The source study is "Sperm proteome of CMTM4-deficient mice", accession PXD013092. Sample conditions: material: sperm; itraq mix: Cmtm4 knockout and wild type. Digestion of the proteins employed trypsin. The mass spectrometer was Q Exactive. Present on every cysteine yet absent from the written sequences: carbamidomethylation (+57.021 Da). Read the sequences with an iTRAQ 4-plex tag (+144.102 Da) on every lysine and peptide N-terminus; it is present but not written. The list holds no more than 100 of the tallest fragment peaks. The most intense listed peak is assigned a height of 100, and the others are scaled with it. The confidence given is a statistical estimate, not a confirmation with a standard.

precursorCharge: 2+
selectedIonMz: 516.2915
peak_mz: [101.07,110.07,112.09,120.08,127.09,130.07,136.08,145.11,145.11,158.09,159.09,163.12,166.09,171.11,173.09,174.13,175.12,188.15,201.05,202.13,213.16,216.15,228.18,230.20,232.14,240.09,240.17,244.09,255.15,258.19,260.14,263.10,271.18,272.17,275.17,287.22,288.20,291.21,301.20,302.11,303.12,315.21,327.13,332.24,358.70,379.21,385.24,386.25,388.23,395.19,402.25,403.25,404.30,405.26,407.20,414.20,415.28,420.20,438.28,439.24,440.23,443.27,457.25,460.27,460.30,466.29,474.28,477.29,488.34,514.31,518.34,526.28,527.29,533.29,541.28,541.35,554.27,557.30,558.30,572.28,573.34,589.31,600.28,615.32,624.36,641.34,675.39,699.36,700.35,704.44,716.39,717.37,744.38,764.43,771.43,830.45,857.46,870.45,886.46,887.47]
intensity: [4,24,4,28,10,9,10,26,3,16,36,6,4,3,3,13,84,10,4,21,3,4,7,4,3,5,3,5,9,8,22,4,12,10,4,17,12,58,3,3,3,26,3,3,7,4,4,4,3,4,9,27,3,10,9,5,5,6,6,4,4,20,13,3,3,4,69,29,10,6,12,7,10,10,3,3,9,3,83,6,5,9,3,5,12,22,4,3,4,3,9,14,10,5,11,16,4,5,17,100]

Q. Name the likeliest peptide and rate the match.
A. GLQDWLR, confident

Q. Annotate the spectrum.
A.
| m/z | ion |
|---|---|
| 101.07 | immonium Q |
| 112.09 | immonium R-NH3 |
| 145.11 | tag ion |
| 158.09 | y1-NH3 |
| 159.09 | immonium W |
| 174.13 | a1 |
| 175.12 | y1 |
| 202.13 | b1 |
| 244.09 | internal-QD |
| 271.18 | y2-NH3 |
| 287.22 | a2 |
| 288.20 | y2 |
| 302.11 | internal-DW |
| 315.21 | b2 |
| 415.28 | a3 |
| 443.27 | b3 |
| 457.25 | y3-NH3 |
| 474.28 | y3 |
| 541.28 | b4-NH3 |
| 558.30 | b4 |
| 572.28 | y4-NH3 |
| 589.31 | y4 |
| 699.36 | y5-H2O |
| 700.35 | y5-NH3 |
| 716.39 | a5 |
| 717.37 | y5 |
| 744.38 | b5 |
| 830.45 | y6 |
| 857.46 | b6 |

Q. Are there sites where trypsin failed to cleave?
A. No, none.

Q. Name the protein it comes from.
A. human endogenous retrovirus K endopeptidase (gag, Q61213), residues 420 to 426.

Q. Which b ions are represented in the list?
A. b1, b2, b3, b4, b5 and b6.